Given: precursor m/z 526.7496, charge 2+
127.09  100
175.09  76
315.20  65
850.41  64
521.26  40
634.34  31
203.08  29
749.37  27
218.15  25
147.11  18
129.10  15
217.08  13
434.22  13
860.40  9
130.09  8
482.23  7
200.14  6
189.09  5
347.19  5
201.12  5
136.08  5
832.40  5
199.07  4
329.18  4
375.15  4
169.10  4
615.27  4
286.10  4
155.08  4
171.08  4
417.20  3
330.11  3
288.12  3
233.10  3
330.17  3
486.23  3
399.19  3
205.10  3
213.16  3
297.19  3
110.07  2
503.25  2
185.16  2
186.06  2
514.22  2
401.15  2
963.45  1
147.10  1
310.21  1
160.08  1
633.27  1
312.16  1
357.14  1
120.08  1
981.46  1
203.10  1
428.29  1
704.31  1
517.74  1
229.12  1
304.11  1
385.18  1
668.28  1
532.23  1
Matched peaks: 147.11 -> y(1), 218.15 -> y(2), 347.19 -> y(3), 434.22 -> y(4), 521.26 -> y(5), 634.34 -> y(6), 749.37 -> y(7), 850.41 -> y(8), 981.46 -> y(9), 203.08 -> b(2), 129.10 -> y(1)-H2O, 130.09 -> y(1)-NH3, 200.14 -> y(2)-H2O, 201.12 -> y(2)-NH3, 329.18 -> y(3)-H2O, 330.17 -> y(3)-NH3, 417.20 -> y(4)-NH3, 503.25 -> y(5)-H2O, 832.40 -> y(8)-H2O, 963.45 -> y(9)-H2O, 482.23 -> y(9)-H2O^2, 401.15 -> b(4)-H2O, 175.09 -> a(2), 517.74 -> parent-H2O^2, 189.09 -> int. TD-CO, 199.07 -> int. TD-H2O, 205.10 -> int. MT-CO, 217.08 -> int. TD, 229.12 -> int. DI, 233.10 -> int. MT, 286.10 -> int. SSE-H2O, 288.12 -> int. SEA, 304.11 -> int. SSE, 375.15 -> int. SSEA
Proposed sequence: AMTDISSEAK (99%)
Mods: none | Precursor error: -0.9 ppm | Bond coverage: 9 of 9 | Protein match: ATP synthase subunit O, mitochondrial (LOC101244808, A0A3Q7EIY6) | Protein positions: 115-124 | Species: Solanum lycopersicum | Observed mass: 1051.485 Da | Order taken from the database: none

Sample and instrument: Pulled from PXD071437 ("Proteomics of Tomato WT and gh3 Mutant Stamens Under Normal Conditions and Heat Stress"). The sample was taken from Solanum lycopersicum. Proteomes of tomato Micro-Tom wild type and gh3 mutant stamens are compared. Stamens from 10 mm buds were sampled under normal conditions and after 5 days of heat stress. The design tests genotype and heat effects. Recorded for this sample: strain: Micro-Tom; material: stamens from 10 mm floral buds. Digest: trypsin. Note that the instrument was Q Exactive.